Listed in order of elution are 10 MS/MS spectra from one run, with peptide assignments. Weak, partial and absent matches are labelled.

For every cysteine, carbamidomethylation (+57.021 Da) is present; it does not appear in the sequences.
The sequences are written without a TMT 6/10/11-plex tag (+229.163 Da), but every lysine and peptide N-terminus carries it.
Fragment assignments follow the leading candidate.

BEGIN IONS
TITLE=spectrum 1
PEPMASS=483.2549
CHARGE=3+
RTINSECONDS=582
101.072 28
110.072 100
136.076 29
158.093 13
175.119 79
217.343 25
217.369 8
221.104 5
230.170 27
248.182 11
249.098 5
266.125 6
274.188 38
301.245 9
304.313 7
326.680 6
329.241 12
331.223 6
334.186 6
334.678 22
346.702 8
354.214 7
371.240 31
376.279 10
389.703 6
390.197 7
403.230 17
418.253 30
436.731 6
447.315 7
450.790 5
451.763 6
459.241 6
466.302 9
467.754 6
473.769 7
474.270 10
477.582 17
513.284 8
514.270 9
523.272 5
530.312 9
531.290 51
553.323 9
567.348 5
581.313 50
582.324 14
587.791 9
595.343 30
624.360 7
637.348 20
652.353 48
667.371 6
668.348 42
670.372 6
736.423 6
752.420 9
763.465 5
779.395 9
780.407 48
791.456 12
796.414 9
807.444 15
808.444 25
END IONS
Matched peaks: 101.072 = imm(Q), 110.072 = imm(H), 136.076 = imm(Y), 158.093 = y1-NH3, 175.119 = y1, 230.170 = intact tag, 266.125 = int. QH, 274.188 = y2, 331.223 = b1, 334.678 = y5(2+), 390.197 = y6-NH3(2+), 403.230 = y3, 418.253 = b2, 459.241 = b6(2+), 477.582 = parent-NH3(3+), 514.270 = y4-NH3, 523.272 = b7(2+), 531.290 = y4, 553.323 = a3, 581.313 = b3, 587.791 = b8(2+), 624.360 = a4, 652.353 = b4, 668.348 = y5, 752.420 = a5, 779.395 = y6-NH3, 780.407 = b5, 796.414 = y6
Interpretation: TSYAQHQQ[Deamidated]VR
Confidence in the match: 99%
Molecular formula: C59[13C]4H99N18[15N]O20 | Calculated mass: 1446.7418 Da

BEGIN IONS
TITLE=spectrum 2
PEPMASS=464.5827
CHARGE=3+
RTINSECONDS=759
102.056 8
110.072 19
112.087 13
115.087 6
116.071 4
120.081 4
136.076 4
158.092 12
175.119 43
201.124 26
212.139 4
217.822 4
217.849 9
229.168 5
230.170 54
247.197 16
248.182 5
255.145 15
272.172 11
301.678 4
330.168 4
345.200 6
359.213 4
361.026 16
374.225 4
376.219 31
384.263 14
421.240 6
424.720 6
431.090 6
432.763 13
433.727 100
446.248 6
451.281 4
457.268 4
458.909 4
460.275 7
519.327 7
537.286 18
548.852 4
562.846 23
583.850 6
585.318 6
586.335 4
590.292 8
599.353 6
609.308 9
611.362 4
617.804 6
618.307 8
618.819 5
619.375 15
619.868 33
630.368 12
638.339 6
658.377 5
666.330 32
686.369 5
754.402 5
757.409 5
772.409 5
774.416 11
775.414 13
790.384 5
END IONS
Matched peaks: no ion series assigned
Interpretation: unassigned

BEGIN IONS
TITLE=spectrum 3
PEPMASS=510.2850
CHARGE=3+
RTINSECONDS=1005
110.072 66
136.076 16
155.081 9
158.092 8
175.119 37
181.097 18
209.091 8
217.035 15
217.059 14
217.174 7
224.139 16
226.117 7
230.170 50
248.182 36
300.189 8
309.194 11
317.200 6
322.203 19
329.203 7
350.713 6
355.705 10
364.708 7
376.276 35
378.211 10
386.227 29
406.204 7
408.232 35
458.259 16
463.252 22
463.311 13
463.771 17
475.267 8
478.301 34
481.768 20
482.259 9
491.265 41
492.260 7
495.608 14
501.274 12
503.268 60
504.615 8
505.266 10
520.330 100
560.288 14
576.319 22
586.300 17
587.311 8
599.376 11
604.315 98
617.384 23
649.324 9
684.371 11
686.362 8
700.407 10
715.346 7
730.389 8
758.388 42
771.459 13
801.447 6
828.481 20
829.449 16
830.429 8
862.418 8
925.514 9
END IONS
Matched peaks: 155.081 = int. PG, 181.097 = int. T[Dehydrated]P, 226.117 = int. PGA, 230.170 = intact tag, 300.189 = y4-H2O(2+), 309.194 = y4(2+), 350.713 = y5(2+), 376.276 = y1, 386.227 = y6(2+), 463.311 = y2, 475.267 = a3, 503.268 = b3, 504.615 = parent-NH3(3+), 520.330 = y3, 576.319 = a4, 586.300 = b4-H2O, 599.376 = y4-H2O, 604.315 = b4, 617.384 = y4, 758.388 = b6, 771.459 = y6, 828.481 = y7
Interpretation: GSETPGAT[Dehydrated]PGSK
Confidence in the match: 90%
Molecular formula: C60[13C]8H111N15[15N]2O22 | Calculated mass: 1527.8299 Da

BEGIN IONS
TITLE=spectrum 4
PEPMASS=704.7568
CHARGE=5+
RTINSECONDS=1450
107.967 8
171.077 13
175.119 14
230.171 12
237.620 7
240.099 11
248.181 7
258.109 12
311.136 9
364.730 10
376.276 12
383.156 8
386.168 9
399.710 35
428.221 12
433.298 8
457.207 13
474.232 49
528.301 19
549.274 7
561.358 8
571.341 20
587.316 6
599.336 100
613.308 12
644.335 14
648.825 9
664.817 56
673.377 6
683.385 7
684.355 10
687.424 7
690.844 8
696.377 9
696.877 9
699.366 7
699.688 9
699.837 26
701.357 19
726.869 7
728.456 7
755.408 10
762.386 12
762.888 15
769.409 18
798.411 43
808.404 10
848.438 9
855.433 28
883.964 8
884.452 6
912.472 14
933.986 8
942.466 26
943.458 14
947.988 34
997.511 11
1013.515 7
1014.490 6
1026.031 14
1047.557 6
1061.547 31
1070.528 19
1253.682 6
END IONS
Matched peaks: 171.077 = int. P[Oxidation]G, 175.119 = y1, 230.171 = intact tag, 237.620 = y4(2+), 240.099 = int. GEA-H2O, 258.109 = int. GEA, 383.156 = int. P[Oxidation]GPD, 386.168 = int. P[Oxidation]GSAG, 399.710 = y8(2+), 428.221 = y9(2+), 457.207 = y4-NH3, 474.232 = y4, 528.301 = b4, 571.341 = a5, 587.316 = y5, 599.336 = b5, 644.335 = y6, 699.837 = y16(2+), 701.357 = y7, 755.408 = b12(2+), 769.409 = b7, 798.411 = y8, 848.438 = b14(2+), 855.433 = y9, 883.964 = b15(2+), 912.472 = b16(2+), 942.466 = y10, 947.988 = b17(2+), 1013.515 = y11, 1026.031 = b19(2+), 1061.547 = b20(2+), 1070.528 = y12
Interpretation: GPSGAP[Oxidation]GPDGNKGEAGAVGAP[Oxidation]GSAGASGPGGLP[Oxidation]GER
Confidence in the match: 70%
Competing matches: another sequence or form (30%)

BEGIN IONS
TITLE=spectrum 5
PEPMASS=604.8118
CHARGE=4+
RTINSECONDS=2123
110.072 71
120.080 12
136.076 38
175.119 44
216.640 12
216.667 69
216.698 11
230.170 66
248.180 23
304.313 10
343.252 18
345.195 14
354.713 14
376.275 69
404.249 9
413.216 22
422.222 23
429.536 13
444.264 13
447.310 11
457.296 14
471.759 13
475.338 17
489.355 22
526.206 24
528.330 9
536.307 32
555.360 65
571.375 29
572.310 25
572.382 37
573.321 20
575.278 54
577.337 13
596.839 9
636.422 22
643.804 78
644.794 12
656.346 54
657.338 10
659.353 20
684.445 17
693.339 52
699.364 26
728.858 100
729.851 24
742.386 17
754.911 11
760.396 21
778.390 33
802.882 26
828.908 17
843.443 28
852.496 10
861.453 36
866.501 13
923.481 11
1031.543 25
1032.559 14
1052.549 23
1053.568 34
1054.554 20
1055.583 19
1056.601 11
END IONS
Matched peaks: 110.072 = imm(H), 136.076 = imm(Y), 230.170 = intact tag, 376.275 = y1, 429.536 = y8(3+), 457.296 = b2, 536.307 = y2, 575.278 = y7(2+), 643.804 = y8(2+), 659.353 = b4, 693.339 = y9(2+), 699.364 = y3, 728.858 = y10(2+), 742.386 = b5-H2O, 760.396 = b5, 778.390 = y11(2+), 802.882 = b13(2+), 828.908 = y12(2+), 843.443 = b6-H2O, 861.453 = b6, 1031.543 = b8
Interpretation: NLDSTTVAVHGEEIYCK + a sodium ion in place of a proton (+21.982 Da) (site open)
Confidence in the match: 90%

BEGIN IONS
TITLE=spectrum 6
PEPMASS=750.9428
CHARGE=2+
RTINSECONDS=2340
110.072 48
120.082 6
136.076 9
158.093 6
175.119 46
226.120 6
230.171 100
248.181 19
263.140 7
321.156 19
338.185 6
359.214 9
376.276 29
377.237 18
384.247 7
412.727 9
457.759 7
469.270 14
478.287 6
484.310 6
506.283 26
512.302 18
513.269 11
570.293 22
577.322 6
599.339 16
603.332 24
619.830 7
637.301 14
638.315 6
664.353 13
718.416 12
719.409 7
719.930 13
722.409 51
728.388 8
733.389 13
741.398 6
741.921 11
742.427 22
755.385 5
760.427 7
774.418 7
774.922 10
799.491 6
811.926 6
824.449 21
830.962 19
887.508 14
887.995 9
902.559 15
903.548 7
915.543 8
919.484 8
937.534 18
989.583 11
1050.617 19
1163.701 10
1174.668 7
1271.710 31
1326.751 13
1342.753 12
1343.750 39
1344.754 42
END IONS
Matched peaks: 136.076 = imm(Y), 158.093 = y1-NH3, 175.119 = y1, 230.171 = intact tag, 321.156 = y2-NH3, 338.185 = y2, 384.247 = b2, 484.310 = a3, 512.302 = b3, 599.339 = b4, 742.427 = parent-NH3(2+), 824.449 = b6, 902.559 = y7, 937.534 = b7, 989.583 = y8, 1050.617 = b8, 1163.701 = b9, 1174.668 = y10, 1326.751 = b10
Interpretation: PGQSPQLLIYR
Confidence in the match: 99%
Molecular formula: C66[13C]4H114N17[15N]O18 | Calculated mass: 1499.8663 Da

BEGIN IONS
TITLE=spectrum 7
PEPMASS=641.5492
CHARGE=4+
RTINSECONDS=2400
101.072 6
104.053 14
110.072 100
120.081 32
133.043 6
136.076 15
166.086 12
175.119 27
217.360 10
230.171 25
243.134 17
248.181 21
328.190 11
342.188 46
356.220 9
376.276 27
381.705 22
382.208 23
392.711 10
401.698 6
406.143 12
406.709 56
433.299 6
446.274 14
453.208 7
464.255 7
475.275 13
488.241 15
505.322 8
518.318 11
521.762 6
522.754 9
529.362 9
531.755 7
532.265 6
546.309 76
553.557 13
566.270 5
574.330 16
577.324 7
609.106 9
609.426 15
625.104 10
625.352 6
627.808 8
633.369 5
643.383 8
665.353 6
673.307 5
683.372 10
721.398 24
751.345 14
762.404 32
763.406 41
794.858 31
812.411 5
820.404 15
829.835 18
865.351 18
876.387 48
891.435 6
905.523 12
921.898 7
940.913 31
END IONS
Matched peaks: 101.072 = imm(Q), 110.072 = imm(H), 120.081 = imm(F), 133.043 = imm(C(cam)), 136.076 = imm(Y), 175.119 = y1, 230.171 = intact tag, 342.188 = b5(2+), 406.709 = b6(2+), 446.274 = y4, 475.275 = b3, 488.241 = b7(2+), 518.318 = a4, 521.762 = y9(2+), 522.754 = b8-H2O(2+), 531.755 = b8(2+), 546.309 = b4, 566.270 = b9-H2O(2+), 574.330 = y5, 627.808 = y11(2+), 665.353 = b5-H2O, 683.372 = b5, 721.398 = y6, 751.345 = y13(2+), 794.858 = y14(2+), 812.411 = b6, 829.835 = b13(2+), 865.351 = b14(2+), 876.387 = y15(2+), 905.523 = y8, 921.898 = b15(2+), 940.913 = y16(2+)
Interpretation: SGTAHEYSSCPDDAIFQSLAR with a sodium ion in place of a proton (+21.982 Da); the site is not settled
Confidence in the match: 90%

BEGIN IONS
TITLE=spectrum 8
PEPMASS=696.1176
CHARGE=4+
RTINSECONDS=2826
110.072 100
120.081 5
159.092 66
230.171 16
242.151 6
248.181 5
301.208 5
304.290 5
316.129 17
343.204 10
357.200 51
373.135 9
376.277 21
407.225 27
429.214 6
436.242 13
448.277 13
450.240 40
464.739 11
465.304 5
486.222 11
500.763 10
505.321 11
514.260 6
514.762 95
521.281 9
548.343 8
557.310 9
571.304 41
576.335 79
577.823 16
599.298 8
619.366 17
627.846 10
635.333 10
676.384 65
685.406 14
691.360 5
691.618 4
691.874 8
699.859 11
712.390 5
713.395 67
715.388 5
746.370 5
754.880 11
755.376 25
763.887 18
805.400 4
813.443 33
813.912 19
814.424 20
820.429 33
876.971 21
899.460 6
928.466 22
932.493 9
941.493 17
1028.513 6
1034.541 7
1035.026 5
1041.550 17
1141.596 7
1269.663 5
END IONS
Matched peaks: 110.072 = imm(H), 120.081 = imm(F), 159.092 = imm(W), 230.171 = intact tag, 242.151 = int. IQ, 301.208 = b1, 316.129 = int. WE, 357.200 = b4(2+), 373.135 = int. QED, 376.277 = y1, 407.225 = y5(2+), 429.214 = int. WEI, 448.277 = b2, 450.240 = b5(2+), 464.739 = y6(2+), 486.222 = int. IQED, 505.321 = y2, 514.762 = b6(2+), 521.281 = y7(2+), 548.343 = a3, 571.304 = b7(2+), 576.335 = b3, 577.823 = y8(2+), 619.366 = y3, 627.846 = b8(2+), 635.333 = y9(2+), 676.384 = y4, 691.360 = parent-H2O(4+), 691.874 = b9(2+), 699.859 = y10(2+), 713.395 = b4, 754.880 = y11-H2O(2+), 755.376 = y11-NH3(2+), 763.887 = y11(2+), 805.400 = b11-NH3(2+), 813.443 = y5, 813.912 = b11(2+), 820.429 = y12(2+), 876.971 = y13(2+), 928.466 = y6, 932.493 = y14-H2O(2+), 941.493 = y14(2+), 1028.513 = b6, 1034.541 = y15(2+), 1041.550 = y7, 1141.596 = b7, 1269.663 = y9
Interpretation: AFQHWEIIQEDILDHGNEK isolated at M+1
Confidence in the match: 99%
Molecular formula: C120[13C]8H192N30[15N]2O37 | Calculated mass: 2779.4335 Da

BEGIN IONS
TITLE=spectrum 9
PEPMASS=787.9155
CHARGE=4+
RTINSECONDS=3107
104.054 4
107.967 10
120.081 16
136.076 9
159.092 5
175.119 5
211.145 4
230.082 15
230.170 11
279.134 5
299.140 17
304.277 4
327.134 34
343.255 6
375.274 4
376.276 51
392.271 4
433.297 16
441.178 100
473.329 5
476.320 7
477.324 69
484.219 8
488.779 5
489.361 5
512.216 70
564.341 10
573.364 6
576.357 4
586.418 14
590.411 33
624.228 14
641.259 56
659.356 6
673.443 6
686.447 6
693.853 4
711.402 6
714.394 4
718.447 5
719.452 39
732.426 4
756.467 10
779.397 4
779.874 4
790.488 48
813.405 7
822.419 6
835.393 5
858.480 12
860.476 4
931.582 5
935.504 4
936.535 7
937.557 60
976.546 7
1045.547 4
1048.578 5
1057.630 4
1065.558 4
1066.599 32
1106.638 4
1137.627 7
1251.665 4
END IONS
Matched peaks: 104.054 = imm(M), 120.081 = imm(F), 136.076 = imm(Y), 230.170 = intact tag, 376.276 = y1, 489.361 = y2, 586.418 = y3, 659.356 = b4, 673.443 = y4, 822.419 = b5, 935.504 = b6
Interpretation: ESVNYLESQQN[Deamidated]M[Oxidation]FLIPTSFSPLK isolated at M+1
Confidence in the match: 40%
Competing matches: ESVNYLESQ[Deamidated]QNM[Oxidation]FLIPTSFSPLK isolated at M+1 (10%); ESVNYLESQQ[Deamidated]NM[Oxidation]FLIPTSFSPLK isolated at M+1 (10%); another sequence or form (40%)

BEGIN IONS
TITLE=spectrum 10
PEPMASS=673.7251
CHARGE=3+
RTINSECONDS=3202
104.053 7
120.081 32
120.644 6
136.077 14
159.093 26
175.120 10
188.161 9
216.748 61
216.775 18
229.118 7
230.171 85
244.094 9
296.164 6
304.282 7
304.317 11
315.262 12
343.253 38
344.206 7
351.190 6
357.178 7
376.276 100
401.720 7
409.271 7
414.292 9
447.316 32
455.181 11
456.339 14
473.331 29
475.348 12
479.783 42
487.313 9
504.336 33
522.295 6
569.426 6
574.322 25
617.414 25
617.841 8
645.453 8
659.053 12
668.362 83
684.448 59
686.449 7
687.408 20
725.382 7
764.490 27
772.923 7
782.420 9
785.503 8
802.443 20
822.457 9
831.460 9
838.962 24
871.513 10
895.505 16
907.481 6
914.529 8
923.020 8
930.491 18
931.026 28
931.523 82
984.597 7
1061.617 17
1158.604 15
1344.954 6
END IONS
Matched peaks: no ion series assigned
Interpretation: unknown

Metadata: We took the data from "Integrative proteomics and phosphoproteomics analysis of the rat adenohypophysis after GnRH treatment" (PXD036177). Species of origin: Rattus norvegicus. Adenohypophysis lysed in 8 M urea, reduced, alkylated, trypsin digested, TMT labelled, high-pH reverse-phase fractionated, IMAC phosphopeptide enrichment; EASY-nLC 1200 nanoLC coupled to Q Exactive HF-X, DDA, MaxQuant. Conditions of this sample: material: adenohypophysis; multiplexed conditions: negative control and GnRH (gonadorelin) treated. Digestion was done with trypsin. The fragments were produced by HCD.